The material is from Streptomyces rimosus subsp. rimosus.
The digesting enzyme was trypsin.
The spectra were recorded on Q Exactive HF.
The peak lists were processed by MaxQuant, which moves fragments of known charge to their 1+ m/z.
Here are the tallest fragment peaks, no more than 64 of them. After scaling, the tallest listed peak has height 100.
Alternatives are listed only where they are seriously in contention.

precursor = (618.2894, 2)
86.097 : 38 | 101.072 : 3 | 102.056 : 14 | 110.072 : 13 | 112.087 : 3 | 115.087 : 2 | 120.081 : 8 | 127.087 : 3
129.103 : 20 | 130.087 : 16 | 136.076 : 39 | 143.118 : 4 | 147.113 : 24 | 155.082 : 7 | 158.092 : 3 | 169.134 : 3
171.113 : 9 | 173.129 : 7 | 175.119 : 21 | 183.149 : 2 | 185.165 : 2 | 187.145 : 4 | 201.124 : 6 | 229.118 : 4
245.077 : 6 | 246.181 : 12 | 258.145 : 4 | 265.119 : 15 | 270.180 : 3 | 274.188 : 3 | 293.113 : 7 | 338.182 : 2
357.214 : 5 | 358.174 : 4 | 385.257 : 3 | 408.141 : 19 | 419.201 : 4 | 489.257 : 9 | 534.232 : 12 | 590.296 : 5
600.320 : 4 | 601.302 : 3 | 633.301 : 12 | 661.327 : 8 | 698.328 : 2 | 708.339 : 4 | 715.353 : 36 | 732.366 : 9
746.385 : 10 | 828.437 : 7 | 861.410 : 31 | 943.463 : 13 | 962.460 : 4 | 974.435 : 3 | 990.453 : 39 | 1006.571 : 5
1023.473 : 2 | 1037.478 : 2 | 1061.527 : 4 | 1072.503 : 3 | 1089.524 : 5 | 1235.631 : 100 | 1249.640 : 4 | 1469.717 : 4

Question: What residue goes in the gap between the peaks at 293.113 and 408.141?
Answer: Observed 115.028, residue mass 115.027, matched to aspartate (D).

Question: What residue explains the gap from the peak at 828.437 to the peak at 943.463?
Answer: The spacing comes out at 115.026. That corresponds to aspartate (D), residue mass 115.027.

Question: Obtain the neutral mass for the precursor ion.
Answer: 1234.564 Da [(m/z − 1.00728) × 2].

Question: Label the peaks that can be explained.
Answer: 175.119 -> y1 +R | 489.257 -> y3 +WQ | 715.353 -> y5 +PE | 828.437 -> y6 +L | 943.463 -> y7 +D | 1072.503 -> y8 +E | 293.113 -> b2 +YE | 408.141 -> b3 +D | 158.092 -> y1-NH3 | 698.328 -> y5-NH3 | 265.119 -> a2 | 86.097 -> immonium L/I | 101.072 -> immonium Q | 102.056 -> immonium E | 112.087 -> immonium R-NH3 | 136.076 -> immonium Y

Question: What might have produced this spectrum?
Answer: YEDLPEWQR, very high, 99%

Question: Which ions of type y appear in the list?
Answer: y1, y3, y5, y6, y7 and y8.

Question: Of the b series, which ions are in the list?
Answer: b2 and b3.

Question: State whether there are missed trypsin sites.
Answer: Missed sites: 0.

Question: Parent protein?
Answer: Lipid II:glycine glycyltransferase (femX1, A0ABY3Z479), residues 215 to 223.